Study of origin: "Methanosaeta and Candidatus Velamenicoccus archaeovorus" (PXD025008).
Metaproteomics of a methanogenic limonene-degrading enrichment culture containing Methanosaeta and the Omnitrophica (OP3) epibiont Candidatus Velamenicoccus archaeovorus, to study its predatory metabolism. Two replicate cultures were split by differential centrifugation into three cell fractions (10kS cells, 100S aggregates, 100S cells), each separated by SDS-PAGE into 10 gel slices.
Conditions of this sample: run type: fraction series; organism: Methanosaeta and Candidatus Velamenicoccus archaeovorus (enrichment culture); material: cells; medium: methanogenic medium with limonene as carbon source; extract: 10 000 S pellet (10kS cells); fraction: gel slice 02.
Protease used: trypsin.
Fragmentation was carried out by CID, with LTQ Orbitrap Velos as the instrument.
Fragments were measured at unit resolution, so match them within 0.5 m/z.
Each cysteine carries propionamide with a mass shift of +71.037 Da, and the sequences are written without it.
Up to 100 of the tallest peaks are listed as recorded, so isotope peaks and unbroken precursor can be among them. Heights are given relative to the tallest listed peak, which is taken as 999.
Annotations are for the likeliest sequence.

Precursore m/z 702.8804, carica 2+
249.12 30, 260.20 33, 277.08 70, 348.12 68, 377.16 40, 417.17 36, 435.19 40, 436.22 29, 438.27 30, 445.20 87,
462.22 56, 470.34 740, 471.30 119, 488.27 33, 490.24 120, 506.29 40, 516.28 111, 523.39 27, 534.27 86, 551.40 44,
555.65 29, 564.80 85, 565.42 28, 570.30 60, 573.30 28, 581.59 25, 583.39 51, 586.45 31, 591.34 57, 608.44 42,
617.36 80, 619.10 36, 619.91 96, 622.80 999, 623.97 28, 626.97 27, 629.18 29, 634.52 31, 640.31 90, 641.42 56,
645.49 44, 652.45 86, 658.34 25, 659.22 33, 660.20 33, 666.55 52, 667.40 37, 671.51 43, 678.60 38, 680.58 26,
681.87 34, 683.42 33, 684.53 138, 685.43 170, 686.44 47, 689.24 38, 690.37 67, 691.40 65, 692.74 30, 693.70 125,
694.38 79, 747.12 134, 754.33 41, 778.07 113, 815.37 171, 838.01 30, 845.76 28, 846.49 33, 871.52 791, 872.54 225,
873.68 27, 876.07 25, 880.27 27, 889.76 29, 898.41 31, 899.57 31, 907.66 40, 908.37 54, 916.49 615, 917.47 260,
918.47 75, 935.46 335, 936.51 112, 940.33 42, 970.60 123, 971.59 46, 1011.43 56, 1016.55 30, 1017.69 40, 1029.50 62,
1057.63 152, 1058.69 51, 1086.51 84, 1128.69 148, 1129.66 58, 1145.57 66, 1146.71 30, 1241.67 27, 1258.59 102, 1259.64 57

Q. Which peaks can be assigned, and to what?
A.
* 260.20 = y2+
* 470.34 = y4+
* 583.39 = y5+
* 640.31 = y6+
* 871.52 = y8+
* 970.60 = y9+
* 1057.63 = y10+
* 1128.69 = y11+
* 564.80 = y11++
* 277.08 = b2+
* 348.12 = b3+
* 435.19 = b4+
* 534.27 = b5+
* 935.46 = b9+
* 1145.57 = b11+
* 1258.59 = b12+
* 417.17 = b4-H2O+
* 516.28 = b5-H2O+
* 690.37 = b6-H2O+
* 249.12 = a2+
* 506.29 = a5+
* 693.70 = parent-H2O++
* 471.30 = y4+ isotope
* 872.54 = y8+ isotope
* 936.51 = b9+ isotope
* 971.59 = y9+ isotope
* 1058.69 = y10+ isotope
* 1129.66 = y11+ isotope
* 1146.71 = b11+ isotope
* 1259.64 = b12+ isotope

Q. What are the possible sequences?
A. FEASVCGGIPIIK
Conf.: 99%